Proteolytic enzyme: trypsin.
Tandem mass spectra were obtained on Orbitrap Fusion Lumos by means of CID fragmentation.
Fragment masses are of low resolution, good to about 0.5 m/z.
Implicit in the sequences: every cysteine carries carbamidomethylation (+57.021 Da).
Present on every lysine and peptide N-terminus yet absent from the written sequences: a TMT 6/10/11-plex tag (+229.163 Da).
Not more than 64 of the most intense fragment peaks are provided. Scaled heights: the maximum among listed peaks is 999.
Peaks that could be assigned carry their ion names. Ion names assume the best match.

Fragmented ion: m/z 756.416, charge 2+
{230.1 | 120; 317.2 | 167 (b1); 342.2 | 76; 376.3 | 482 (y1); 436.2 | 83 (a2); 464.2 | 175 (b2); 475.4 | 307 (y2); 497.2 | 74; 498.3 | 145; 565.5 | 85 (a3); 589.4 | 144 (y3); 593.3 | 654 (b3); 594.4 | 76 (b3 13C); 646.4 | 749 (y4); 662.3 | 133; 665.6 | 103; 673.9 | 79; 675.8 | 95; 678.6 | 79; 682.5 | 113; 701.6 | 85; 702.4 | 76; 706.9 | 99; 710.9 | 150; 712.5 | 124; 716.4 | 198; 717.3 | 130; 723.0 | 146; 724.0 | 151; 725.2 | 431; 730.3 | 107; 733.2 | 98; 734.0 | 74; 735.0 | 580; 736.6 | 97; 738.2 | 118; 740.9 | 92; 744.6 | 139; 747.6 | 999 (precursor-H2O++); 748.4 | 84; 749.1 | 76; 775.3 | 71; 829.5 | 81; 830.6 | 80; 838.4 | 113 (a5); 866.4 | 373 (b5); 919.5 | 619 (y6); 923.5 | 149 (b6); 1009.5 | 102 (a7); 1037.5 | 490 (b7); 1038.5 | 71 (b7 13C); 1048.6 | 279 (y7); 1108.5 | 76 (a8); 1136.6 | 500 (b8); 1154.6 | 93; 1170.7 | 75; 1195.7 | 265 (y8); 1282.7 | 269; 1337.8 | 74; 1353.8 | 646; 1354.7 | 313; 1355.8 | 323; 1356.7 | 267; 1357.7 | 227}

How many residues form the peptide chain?
9 residues.

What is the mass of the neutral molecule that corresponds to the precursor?
In daltons, 1510.817, from (m/z − 1.00728) × 2.

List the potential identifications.
SFECIGNVK [firm]

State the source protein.
Alcohol dehydrogenase class-3 (Adh5, P12711), residues 265 to 273; number of other genes with the same peptide: 1.

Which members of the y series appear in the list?
y1, y2, y3, y4, y6, y7 and y8.

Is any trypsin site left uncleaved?
The peptide contains none.

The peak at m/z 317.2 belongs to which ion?
m/z 317.2: b1, the first residue (S), charge 1+.